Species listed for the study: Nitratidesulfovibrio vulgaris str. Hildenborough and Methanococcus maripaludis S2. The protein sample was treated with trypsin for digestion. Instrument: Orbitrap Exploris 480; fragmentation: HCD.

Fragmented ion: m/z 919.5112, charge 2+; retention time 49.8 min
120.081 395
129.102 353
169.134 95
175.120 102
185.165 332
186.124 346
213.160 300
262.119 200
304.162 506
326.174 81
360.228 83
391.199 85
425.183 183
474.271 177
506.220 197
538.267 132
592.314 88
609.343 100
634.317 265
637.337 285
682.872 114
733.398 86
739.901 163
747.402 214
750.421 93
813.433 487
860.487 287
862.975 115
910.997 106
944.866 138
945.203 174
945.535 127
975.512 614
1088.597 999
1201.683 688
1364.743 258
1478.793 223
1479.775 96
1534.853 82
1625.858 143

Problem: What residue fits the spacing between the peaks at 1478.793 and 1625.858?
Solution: Subtraction gives 147.065, which matches the residue mass of phenylalanine (F) (147.068).

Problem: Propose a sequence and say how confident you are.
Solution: LVFNYIIDLIKSDER
Match probability: 99%

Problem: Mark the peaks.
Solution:
| m/z | ion |
|---|---|
| 120.08 | F immonium |
| 175.12 | y1 |
| 185.17 | a2 |
| 213.16 | b2 |
| 262.12 | internal-FN |
| 304.16 | y2 |
| 360.23 | b3 |
| 391.20 | internal-NYI |
| 425.18 | internal-FNY |
| 474.27 | b4 |
| 506.22 | y4 |
| 538.27 | internal-FNYI |
| 609.34 | a5 |
| 634.32 | y5 |
| 637.34 | b5 |
| 682.87 | y11++ |
| 733.40 | b6-NH3 |
| 739.90 | y12++ |
| 747.40 | y6 |
| 750.42 | b6 |
| 813.43 | y13++ |
| 860.49 | y7 |
| 862.98 | y14++ |
| 911.00 | prec-NH3++ |
| 975.51 | y8 |
| 1088.60 | y9 |
| 1201.68 | y10 |
| 1364.74 | y11 |
| 1478.79 | y12 |
| 1534.85 | b13 |
| 1625.86 | y13 |

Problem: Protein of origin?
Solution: Exosome subunit (MMP0300, Q6M0H1, Methanococcus maripaludis), residues 66 to 80.